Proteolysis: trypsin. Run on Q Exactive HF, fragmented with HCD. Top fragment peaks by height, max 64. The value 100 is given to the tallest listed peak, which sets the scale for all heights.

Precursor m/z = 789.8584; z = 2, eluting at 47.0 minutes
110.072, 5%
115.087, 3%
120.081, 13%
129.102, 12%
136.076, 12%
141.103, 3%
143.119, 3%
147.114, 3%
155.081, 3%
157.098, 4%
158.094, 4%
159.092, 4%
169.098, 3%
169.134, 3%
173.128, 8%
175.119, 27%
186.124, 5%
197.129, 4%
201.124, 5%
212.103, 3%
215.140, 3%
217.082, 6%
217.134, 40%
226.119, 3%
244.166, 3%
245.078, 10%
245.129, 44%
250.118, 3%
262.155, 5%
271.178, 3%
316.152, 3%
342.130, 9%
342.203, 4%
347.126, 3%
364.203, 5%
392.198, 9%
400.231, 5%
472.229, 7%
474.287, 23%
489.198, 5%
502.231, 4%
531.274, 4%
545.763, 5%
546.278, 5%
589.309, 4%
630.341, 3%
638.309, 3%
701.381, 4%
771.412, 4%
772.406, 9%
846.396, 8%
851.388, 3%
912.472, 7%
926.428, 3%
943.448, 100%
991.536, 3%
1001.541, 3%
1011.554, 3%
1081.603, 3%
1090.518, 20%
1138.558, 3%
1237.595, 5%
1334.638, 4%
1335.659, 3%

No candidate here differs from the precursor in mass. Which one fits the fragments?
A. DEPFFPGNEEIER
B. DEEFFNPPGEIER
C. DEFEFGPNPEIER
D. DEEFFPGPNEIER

(A)
For the b and y ions, the match counts are 11 for A, 4 for B, 4 for C and 4 for D.

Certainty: high, 99%
Interpreted peaks: 120.081 imm F, 155.081 int(PG), 158.094 y1-NH3, 175.119 y1, 217.082 a2, 217.134 int(PF-CO), 245.078 b2, 245.129 int(PF), 342.130 b3, 392.198 int(PFF), 472.229 y8^2, 489.198 b4, 545.763 y9^2, 846.396 y7, 926.428 y8-NH3, 943.448 y8, 1090.518 y9, 1237.595 y10, 1334.638 y11